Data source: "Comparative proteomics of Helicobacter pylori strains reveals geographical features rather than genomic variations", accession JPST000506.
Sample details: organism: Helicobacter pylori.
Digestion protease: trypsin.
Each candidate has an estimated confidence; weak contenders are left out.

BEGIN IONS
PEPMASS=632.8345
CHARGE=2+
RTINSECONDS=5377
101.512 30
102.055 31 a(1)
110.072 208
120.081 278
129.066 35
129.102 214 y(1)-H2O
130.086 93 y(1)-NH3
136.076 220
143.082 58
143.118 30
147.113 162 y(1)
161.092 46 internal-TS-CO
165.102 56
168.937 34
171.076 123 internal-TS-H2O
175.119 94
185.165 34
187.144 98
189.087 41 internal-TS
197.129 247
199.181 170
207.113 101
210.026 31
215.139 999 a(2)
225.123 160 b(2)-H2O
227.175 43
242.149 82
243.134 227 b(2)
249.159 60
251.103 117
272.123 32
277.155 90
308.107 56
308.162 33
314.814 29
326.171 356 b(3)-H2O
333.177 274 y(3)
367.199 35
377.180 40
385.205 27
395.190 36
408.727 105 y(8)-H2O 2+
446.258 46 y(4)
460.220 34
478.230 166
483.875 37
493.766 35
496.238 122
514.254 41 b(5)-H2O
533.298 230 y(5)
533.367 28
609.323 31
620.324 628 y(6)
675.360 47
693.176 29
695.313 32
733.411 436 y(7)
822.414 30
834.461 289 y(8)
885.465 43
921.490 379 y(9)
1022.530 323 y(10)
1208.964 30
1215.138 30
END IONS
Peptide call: ELTSTISSIGEK (prob. 99%)
Modified residues: none | Monoisotopic mass: 1263.6558 Da | Matched intensity: 63% | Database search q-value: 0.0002 | Neutral mass: 1263.654 Da